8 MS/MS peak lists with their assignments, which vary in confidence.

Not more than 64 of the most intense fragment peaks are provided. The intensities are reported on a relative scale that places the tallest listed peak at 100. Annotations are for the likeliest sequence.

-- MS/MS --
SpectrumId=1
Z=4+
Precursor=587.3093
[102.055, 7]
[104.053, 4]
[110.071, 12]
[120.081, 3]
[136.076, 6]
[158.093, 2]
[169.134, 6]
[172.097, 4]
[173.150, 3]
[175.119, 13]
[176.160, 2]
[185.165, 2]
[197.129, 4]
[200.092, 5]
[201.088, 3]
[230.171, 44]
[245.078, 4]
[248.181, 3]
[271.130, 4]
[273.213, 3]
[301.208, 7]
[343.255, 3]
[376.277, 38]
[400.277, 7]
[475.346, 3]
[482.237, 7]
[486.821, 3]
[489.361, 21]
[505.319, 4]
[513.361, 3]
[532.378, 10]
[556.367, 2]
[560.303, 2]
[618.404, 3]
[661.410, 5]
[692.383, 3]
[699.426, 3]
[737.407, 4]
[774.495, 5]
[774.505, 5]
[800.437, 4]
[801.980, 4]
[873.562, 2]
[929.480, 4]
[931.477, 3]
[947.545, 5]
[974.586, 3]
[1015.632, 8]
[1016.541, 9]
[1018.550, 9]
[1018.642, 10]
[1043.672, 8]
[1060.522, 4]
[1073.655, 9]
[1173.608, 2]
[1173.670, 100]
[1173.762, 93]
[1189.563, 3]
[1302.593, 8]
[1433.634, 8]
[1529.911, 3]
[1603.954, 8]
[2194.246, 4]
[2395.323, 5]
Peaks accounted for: 102.055 [imm(E)], 104.053 [imm(M)], 230.171 [tag ion], 376.277 [y(1)], 489.361 [y(2)], 931.477 [b(6)], 1060.522 [b(7)], 1173.608 [p++], 1189.563 [b(8)], 1433.634 [b(10)]
Interpretation: MPTK(tmt)EDEEEDEPVVIK(tmt)
Certainty: 90%
Chemical formula: C96[13C]8H170N20[15N]2O36S
Calculated mass: 2345.2078 Da
Precursor error: +0.1 ppm
Protein's organism: Homo sapiens

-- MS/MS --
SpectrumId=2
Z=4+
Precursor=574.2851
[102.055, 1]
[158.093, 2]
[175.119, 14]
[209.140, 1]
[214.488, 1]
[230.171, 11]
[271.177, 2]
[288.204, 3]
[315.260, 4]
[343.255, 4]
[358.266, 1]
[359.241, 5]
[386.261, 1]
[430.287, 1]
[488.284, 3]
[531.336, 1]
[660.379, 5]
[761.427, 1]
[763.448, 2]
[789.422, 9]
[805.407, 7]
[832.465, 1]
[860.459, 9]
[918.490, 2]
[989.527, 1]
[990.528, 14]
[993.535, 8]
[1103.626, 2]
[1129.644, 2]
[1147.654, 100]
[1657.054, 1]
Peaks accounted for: 102.055 [imm(E)], 158.093 [y(1)-NH3], 175.119 [y(1)], 230.171 [tag ion], 271.177 [y(2)-NH3], 288.204 [y(2)], 660.379 [b(3)], 761.427 [b(4)]
Interpretation: (tmt)-FPWTTENTGNVNQQC(cam)IR
Certainty: 90%
Chemical formula: C96[13C]4H153N28[15N]O31S
Calculated mass: 2293.1113 Da
Precursor error: +0.0 ppm

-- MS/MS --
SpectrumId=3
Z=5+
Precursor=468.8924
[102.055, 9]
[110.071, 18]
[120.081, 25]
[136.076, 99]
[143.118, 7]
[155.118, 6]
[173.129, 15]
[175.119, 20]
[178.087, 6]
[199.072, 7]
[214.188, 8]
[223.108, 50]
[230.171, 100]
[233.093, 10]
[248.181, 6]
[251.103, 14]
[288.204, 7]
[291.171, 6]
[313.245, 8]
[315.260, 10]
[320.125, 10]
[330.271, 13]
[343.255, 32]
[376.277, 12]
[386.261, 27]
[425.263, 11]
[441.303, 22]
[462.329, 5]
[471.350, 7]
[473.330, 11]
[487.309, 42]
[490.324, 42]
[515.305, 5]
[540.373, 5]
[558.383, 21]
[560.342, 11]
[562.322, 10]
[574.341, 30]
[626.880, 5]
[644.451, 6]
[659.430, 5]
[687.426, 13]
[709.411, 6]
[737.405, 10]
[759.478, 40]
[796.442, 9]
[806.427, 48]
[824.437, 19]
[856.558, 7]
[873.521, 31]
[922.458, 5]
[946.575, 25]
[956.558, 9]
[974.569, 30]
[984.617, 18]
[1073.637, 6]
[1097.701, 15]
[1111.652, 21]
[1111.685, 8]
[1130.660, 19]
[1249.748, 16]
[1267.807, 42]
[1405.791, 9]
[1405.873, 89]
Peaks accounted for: 230.171 [tag ion], 376.277 [y(1)], 473.330 [y(2)], 644.451 [b(2)], 759.478 [b(3)], 856.558 [y(5)], 873.521 [b(4)], 946.575 [a(5)], 956.558 [b(5)-H2O], 974.569 [b(5)], 984.617 [y(6)], 1073.637 [b(6)], 1097.701 [y(7)], 1130.660 [b(7)], 1267.807 [y(9)]
Interpretation: (tmt)-GK(tmt)N(deam)NTVGLIQLNRPK(tmt)
Certainty: 90%
Also possible: (tmt)-GK(tmt)NN(deam)TVGLIQLNRPK(tmt) (10%)
Chemical formula: C95[13C]12H185N26[15N]3O28
Calculated mass: 2339.4257 Da
Precursor error: -0.1 ppm
Protein's organism: Homo sapiens

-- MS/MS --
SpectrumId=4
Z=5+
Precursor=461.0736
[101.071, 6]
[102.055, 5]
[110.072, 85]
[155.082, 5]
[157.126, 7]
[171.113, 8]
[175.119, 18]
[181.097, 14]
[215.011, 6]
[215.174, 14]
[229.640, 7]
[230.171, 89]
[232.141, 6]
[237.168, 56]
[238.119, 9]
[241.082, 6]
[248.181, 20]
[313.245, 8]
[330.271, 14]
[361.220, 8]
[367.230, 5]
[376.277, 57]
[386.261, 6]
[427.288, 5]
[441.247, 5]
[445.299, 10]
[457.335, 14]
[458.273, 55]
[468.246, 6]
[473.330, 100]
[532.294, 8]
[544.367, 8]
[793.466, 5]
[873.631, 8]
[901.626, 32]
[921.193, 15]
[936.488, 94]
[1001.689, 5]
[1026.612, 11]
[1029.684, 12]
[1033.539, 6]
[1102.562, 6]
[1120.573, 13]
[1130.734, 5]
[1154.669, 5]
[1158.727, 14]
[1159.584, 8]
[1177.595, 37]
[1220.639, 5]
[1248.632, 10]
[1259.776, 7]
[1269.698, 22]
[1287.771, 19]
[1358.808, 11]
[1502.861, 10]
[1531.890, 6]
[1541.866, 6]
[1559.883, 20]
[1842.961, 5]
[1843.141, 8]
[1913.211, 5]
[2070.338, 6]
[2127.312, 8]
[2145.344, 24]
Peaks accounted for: 101.071 [imm(Q)], 102.055 [imm(E)], 230.171 [tag ion], 237.168 [y(2)++], 330.271 [a(1)], 376.277 [y(1)], 457.335 [b(2)], 473.330 [y(2)], 544.367 [b(3)], 873.631 [a(4)], 901.626 [b(4)], 1001.689 [a(5)], 1029.684 [b(5)], 1130.734 [a(6)], 1158.727 [b(6)], 1259.776 [a(7)], 1287.771 [b(7)], 1358.808 [b(8)], 1502.861 [b(10)], 1531.890 [a(11)], 1541.866 [b(11)-H2O], 1559.883 [b(11)]
Interpretation: K(tmt)VSK(tmt)QEEASGGPTAPK(tmt)
Certainty: 99%
Chemical formula: C92[13C]12H176N23[15N]3O31
Calculated mass: 2300.3308 Da
Precursor error: +0.3 ppm
Protein's organism: Homo sapiens

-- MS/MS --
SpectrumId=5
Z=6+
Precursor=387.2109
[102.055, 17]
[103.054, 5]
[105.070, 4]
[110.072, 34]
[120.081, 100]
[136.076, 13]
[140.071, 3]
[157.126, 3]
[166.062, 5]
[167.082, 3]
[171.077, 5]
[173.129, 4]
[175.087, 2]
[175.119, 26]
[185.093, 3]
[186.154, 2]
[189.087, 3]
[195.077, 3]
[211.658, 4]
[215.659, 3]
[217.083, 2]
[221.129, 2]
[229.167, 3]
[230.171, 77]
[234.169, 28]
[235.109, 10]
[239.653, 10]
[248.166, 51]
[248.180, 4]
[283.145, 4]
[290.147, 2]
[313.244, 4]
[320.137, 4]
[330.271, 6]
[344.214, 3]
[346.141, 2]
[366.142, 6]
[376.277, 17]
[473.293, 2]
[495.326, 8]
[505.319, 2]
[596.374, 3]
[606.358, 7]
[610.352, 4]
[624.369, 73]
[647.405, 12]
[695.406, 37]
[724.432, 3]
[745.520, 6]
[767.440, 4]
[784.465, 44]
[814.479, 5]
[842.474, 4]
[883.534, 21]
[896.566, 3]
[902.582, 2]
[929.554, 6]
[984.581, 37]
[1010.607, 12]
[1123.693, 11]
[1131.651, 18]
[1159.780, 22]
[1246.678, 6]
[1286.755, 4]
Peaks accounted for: 102.055 [imm(E)], 110.072 [imm(H)], 120.081 [imm(F)], 175.119 [y(1)], 189.087 [TD-CO internal], 217.083 [TD internal], 230.171 [tag ion], 239.653 [b(2)-NH3++], 248.166 [b(2)++], 290.147 [y(2)], 330.271 [a(1)], 473.293 [K(tmt)D internal], 495.326 [b(2)], 596.374 [a(3)], 606.358 [b(3)-H2O], 610.352 [HK(tmt)D internal], 624.369 [b(3)], 647.405 [y(3)], 695.406 [b(4)], 767.440 [y(4)-NH3], 784.465 [y(4)], 814.479 [a(5)], 842.474 [b(5)], 883.534 [y(5)], 984.581 [y(6)], 1131.651 [y(7)], 1246.678 [y(8)]
Interpretation: (tmt)-KHEAFETDFTVHK(tmt)DR
Certainty: 80%
Also possible: K(tmt)HEAFETDFTVHK(tmt)DR (15%)
Protein's organism: Homo sapiens

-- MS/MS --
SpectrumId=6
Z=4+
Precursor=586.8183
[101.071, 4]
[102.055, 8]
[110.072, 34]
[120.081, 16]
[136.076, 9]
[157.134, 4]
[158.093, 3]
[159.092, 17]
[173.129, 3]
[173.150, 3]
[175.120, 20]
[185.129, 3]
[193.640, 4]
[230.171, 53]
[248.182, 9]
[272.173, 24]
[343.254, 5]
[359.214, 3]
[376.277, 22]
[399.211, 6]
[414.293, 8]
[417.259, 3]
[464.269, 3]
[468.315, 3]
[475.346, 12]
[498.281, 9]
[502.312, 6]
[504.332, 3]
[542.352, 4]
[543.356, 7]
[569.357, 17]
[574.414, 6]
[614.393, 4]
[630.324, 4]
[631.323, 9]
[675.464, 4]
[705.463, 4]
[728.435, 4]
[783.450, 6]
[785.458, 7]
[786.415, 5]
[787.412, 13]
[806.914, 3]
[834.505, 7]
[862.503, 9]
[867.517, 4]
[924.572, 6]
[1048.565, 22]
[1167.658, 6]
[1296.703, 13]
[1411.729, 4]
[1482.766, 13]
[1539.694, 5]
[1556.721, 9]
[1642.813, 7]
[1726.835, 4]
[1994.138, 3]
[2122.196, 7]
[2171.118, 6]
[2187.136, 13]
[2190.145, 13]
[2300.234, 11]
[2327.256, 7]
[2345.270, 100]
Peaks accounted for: 102.055 [imm(E)], 120.081 [imm(F)], 193.640 [b(1)++], 230.171 [tag ion], 376.277 [y(1)], 468.315 [b(2)-NH3], 475.346 [y(2)], 569.357 [b(3)-NH3], 574.414 [y(3)], 675.464 [y(4)], 834.505 [a(5)], 862.503 [b(5)], 1048.565 [b(7)], 1167.658 [y(8)], 1296.703 [y(9)], 1411.729 [y(10)], 1482.766 [y(11)], 1539.694 [b(11)-NH3], 1556.721 [b(11)]
Interpretation: (tmt)-RVTFEADENENITVVK(tmt) + a sodium ion in place of a proton (+21.982 Da) (site open)
Certainty: 90%
Protein's organism: Homo sapiens

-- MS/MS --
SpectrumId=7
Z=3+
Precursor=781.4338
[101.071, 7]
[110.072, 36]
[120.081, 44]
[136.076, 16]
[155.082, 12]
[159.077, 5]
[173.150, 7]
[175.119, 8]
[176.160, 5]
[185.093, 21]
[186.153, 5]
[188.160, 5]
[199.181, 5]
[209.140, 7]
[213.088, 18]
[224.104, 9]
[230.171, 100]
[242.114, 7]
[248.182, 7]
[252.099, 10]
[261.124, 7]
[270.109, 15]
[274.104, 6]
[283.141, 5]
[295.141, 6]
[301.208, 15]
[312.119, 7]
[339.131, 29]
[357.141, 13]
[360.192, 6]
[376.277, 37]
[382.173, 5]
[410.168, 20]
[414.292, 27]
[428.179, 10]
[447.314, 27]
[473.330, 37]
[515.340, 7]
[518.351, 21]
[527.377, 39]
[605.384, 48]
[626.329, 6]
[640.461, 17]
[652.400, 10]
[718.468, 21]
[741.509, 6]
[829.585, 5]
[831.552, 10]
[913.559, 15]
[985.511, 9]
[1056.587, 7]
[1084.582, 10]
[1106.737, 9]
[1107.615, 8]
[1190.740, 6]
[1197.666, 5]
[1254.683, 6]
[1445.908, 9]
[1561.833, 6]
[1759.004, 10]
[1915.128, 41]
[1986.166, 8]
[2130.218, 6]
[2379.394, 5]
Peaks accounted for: 136.076 [imm(Y)], 155.082 [PG internal], 159.077 [SA internal], 185.093 [a(2)], 213.088 [b(2)], 230.171 [tag ion], 242.114 [a(3)], 252.099 [b(3)-H2O], 261.124 [PY internal], 270.109 [b(3)], 339.131 [b(4)-H2O], 357.141 [b(4)], 360.192 [VPY internal], 376.277 [y(1)], 410.168 [b(5)-H2O], 428.179 [b(5)], 447.314 [y(2)], 518.351 [y(3)], 605.384 [y(4)], 626.329 [PSLGDR internal], 718.468 [y(5)], 831.552 [y(6)], 1190.740 [y(9)], 1445.908 [y(11)], 1915.128 [y(16)], 1986.166 [y(17)], 2130.218 [y(19)]
Interpretation: DPGSAPSLGDRVPYVIISAAK(tmt)
Certainty: 99%
Chemical formula: C102[13C]4H173N26[15N]O32
Calculated mass: 2341.2845 Da
Precursor error: -2.1 ppm
Protein's organism: Homo sapiens

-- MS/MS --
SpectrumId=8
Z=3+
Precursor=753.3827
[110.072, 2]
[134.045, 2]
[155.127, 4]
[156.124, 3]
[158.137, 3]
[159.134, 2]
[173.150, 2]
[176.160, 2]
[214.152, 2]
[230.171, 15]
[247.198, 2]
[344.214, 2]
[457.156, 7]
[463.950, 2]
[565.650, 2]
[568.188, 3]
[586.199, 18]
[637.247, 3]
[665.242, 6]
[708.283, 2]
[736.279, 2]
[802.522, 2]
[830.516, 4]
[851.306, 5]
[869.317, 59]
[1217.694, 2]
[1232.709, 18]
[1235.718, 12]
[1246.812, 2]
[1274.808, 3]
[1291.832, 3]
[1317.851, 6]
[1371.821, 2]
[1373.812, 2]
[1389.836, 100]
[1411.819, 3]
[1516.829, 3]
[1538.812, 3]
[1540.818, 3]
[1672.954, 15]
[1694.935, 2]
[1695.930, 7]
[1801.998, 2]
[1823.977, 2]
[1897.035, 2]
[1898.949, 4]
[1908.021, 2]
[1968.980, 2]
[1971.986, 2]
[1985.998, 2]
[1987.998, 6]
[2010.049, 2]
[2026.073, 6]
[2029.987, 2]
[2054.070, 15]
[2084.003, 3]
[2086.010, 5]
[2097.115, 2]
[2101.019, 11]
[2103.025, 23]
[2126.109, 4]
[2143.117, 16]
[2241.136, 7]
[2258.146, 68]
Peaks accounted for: 134.045 [y(1)], 230.171 [tag ion], 344.214 [b(1)], 457.156 [y(4)], 568.188 [y(5)-H2O], 586.199 [y(5)], 665.242 [PADETE(na) internal], 802.522 [a(3)], 830.516 [b(3)], 851.306 [y(8)-H2O], 869.317 [y(8)], 1246.812 [a(5)], 1274.808 [b(5)], 1371.821 [b(6)-H2O], 1389.836 [b(6)], 1672.954 [b(9)], 1801.998 [b(10)], 2026.073 [a(12)], 2054.070 [b(12)], 2258.146 [p]
Interpretation: (tmt)-NK(tmt)ESK(tmt)DPADETEAD, carrying a sodium ion in place of a proton (+21.982 Da) at an undetermined site
Certainty: 90%
Protein's organism: Homo sapiens

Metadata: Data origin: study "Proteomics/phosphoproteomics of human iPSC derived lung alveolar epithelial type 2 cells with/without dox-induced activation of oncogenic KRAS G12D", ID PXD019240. This one is from Homo sapiens. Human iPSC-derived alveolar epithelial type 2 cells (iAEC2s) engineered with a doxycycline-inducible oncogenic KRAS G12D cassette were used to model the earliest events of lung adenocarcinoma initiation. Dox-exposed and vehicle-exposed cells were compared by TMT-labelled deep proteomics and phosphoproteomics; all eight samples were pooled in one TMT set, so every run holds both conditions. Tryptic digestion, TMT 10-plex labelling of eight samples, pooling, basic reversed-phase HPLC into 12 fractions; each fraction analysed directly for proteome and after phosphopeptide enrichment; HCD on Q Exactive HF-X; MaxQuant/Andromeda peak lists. Protease for the digest: trypsin. Instrument for these spectra: Q Exactive HF-X. Fragment peaks have been charge-reduced to 1+ wherever their charge could be determined.